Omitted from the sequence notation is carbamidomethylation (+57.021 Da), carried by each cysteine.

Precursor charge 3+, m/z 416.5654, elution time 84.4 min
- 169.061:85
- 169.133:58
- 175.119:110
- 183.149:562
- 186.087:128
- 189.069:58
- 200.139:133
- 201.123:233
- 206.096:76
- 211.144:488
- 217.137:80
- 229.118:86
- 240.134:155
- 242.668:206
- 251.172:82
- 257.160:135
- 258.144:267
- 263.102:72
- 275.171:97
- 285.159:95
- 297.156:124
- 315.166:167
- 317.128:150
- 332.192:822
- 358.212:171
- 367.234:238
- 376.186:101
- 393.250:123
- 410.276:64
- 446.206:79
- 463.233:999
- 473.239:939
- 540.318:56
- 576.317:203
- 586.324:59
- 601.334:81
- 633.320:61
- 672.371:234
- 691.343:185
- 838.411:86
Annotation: 275.171 y2 +QK, 332.192 y3 +G, 463.233 y4 +M, 576.317 y5 +I, 691.343 y6 +D, 838.411 y7 +F, 200.139 b2 +AK, 410.276 b4 +PL, 672.371 b6 +FD, 257.160 y2-H2O, 258.144 y2-NH3, 315.166 y3-NH3, 446.206 y4-NH3, 393.250 b4-NH3, 540.318 b5-NH3, 183.149 internal-PL-CO, 186.087 internal-GQ, 189.069 internal-MG, 201.123 internal-DI-CO, 211.144 internal-PL, 229.118 internal-DI, 263.102 internal-FD, 317.128 internal-MGQ, 358.212 internal-PLF, 376.186 internal-LFD, 473.239 internal-PLFD, 586.324 internal-PLFDI
Likeliest peptide: AKPLFDIMGQK
Certainty: high, 99%
Chemical formula: C57H94N14O15S | Monoisotopic mass: 1246.6744 Da | Mass error: -0.0 ppm | Matched intensity: 82% | Cleavages seen: 7 of 10 | Species: Ruegeria pomeroyi | Order not shown by the fragments: A1-K2, P3-L4, Q10-K11

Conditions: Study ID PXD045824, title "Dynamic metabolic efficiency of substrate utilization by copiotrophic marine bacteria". Species in the dataset: Alteromonas macleodii and Ruegeria pomeroyi DSS-3. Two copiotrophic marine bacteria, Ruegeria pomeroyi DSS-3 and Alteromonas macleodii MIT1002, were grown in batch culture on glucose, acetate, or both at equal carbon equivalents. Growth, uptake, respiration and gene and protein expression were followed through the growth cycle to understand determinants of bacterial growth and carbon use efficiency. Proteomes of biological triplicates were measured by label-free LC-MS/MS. The sample: strain: DSS-3; material: cells; medium: glucose + acetate. Digested with trypsin. The mass spectrometer used for acquisition was Orbitrap Fusion.